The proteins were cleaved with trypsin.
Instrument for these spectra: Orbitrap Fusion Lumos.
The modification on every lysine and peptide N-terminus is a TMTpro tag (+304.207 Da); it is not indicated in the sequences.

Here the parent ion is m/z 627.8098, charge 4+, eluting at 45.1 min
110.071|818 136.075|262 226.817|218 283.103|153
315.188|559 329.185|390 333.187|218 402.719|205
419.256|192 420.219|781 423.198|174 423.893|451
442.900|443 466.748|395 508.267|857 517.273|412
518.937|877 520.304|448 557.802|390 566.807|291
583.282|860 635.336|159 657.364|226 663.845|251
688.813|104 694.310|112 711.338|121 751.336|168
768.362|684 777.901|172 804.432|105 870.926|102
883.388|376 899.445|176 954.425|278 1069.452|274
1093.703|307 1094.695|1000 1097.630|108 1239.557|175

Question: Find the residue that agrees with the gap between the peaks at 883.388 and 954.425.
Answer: Taking the difference yields 71.037, in agreement with alanine (A), residue mass 71.037.

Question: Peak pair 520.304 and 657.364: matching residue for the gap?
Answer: Subtraction gives 137.060, which matches the residue mass of histidine (H) (137.059).

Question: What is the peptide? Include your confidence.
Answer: NTHFQTVHGLDADGQYSSAR 99%

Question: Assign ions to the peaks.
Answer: 110.07 imm. H | 136.08 imm. Y | 329.19 b3++ | 333.19 y3 | 402.72 b4++ | 419.26 b1 | 420.22 y4 | 423.20 int(HGLD) | 423.89 b8+++ | 442.90 b9+++ | 466.75 b5++ | 508.27 b6-H2O++ | 517.27 b6++ | 518.94 b11+++ | 520.30 b2 | 557.80 b7-H2O++ | 566.81 b7++ | 583.28 y5 | 635.34 b8++ | 657.36 b3 | 663.85 b9++ | 688.81 y13++ | 694.31 y6-NH3 | 711.34 y6 | 751.34 y7-NH3 | 768.36 y7 | 777.90 b11++ | 804.43 b4 | 870.93 b13++ | 883.39 y8 | 899.45 b14++ | 954.43 y9 | 1069.45 y10 | 1239.56 y12

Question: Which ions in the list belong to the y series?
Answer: y3, y4, y5, y6, y7, y8, y9, y10, y12 and y13.

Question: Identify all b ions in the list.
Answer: b1, b2, b3, b4, b5, b6, b7, b8, b9, b11, b13 and b14.